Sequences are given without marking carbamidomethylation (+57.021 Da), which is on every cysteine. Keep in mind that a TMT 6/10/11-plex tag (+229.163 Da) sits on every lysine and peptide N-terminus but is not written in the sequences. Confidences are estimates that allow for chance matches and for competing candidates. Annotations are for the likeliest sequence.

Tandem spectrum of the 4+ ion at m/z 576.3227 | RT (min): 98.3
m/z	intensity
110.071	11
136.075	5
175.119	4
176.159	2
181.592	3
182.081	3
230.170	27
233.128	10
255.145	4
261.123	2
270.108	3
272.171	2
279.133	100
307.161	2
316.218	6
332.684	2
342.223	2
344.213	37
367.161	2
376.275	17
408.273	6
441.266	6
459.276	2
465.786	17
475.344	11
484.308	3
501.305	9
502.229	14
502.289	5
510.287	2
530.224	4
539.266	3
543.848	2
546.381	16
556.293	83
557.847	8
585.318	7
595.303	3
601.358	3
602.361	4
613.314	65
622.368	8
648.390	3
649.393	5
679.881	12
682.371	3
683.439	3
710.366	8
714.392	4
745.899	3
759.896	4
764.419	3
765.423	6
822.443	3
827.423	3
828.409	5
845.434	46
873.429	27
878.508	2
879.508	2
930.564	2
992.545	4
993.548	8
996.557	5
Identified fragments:
230.170: whole tag
465.786: b_4++
376.275: y_1+
546.381: y_3+
679.881: b_8++
475.344: y_2+
110.071: imm(H)
501.305: b_5++
557.847: b_6++
622.368: b_7++
408.273: b_3++
759.896: b_9++
683.439: y_4+
342.223: y_4++
930.564: b_4+
Best candidate: KLDDAIEDCTHAVK
P(correct): 0.99
Modified residues: only the fixed ones
Formula: C91[13C]12H171N22[15N]3O31S
Monoisotopic mass: 2301.2607 Da
Precursor error: +0.4 ppm
Share of listed intensity explained: 22%
Backbone bonds with an ion: 11 of 13
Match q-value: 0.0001
Stretches of unproven order: K1-D3

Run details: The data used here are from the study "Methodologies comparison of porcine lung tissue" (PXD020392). The sample under study is from Sus scrofa domesticus. Experimental condition: material: lung tissue; tmt mix: control and hydrogen sulfide inhalation lung samples; fraction: fraction 4. Enzyme: trypsin. Acquired on Orbitrap Fusion Lumos with HCD.